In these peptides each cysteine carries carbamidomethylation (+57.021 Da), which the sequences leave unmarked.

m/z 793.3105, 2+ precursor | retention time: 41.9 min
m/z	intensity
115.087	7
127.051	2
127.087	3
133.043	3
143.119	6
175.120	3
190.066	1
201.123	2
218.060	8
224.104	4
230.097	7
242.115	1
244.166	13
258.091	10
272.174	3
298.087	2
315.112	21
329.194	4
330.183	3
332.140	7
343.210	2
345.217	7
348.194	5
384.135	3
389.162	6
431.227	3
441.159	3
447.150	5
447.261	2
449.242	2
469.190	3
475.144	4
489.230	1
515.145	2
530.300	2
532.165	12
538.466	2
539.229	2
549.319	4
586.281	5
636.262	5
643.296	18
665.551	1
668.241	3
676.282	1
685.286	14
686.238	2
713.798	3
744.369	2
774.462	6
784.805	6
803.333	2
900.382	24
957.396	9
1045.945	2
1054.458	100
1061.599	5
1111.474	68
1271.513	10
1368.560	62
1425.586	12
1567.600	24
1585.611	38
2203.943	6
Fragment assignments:
175.12 y1 +R
272.17 y2 +P
329.19 y3 +G
489.23 y4 +C
586.28 y5 +P
643.30 y6 +G
803.33 y7 +C
900.38 y8 +P
957.40 y9 +G
1054.46 y10 +P
1111.47 y11 +G
1271.51 y12 +C
636.26 y12++
1368.56 y13 +P
1425.59 y14 +G
218.06 b2 +CG
315.11 b3 +P
475.14 b4 +C
532.17 b5 +G
686.24 b7 +PG
676.28 y13-NH3++
133.04 a1
190.07 a2
447.15 a4
784.81 precursor-NH3++
1585.61 precursor
230.10 internal PC-CO
258.09 internal PC
469.19 internal PCGPG
Hits:
  CGPCGPGPCGPCGPR 0.99
Mods: only the fixed ones | Error: +0.7 ppm | Matched intensity: 73% | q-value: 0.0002 | Order not fixed by the main ion series: none

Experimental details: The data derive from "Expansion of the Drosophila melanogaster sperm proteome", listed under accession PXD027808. Sample: Drosophila melanogaster. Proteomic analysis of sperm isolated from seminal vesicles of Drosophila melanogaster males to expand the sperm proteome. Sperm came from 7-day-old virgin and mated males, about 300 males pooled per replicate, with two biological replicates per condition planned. Sample details: strain: w1118; material: sperm from seminal vesicles; time: 7 days old; medium: cornmeal medium. Enzyme used for proteolysis: trypsin. Data were collected on Q Exactive.